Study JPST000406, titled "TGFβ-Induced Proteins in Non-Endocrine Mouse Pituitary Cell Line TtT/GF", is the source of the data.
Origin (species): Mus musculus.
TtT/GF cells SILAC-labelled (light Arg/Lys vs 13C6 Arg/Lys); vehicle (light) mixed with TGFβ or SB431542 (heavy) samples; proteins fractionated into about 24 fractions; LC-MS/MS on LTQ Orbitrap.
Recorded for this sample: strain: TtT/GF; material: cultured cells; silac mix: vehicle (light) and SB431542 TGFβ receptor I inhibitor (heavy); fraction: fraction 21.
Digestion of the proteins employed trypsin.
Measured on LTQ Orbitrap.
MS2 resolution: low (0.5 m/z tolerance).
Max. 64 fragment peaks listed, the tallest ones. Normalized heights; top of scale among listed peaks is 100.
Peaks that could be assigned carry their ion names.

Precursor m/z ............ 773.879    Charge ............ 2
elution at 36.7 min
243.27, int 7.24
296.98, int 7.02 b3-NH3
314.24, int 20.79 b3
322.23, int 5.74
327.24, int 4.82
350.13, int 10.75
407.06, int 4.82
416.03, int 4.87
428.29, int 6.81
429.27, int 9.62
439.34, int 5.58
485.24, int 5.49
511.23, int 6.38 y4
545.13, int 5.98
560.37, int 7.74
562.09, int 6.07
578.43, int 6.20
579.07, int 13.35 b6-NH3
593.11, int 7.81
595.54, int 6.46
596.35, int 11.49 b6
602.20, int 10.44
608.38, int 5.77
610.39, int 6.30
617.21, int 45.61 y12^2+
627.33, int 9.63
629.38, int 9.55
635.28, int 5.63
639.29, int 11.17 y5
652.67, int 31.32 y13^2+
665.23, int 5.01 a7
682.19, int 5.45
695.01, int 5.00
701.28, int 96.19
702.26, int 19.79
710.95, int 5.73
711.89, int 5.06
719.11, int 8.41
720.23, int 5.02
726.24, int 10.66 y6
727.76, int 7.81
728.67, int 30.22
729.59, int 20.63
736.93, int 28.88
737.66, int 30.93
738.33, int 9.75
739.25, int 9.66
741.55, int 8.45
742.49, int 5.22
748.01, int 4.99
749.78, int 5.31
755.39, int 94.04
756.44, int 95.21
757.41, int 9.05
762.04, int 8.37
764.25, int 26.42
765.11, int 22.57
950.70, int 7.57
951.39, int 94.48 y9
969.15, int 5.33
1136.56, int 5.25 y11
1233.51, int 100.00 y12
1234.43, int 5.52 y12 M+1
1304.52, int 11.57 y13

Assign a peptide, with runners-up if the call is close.
NQAPGQPGASQWGSR[Label:13C(6)] - firm, 99%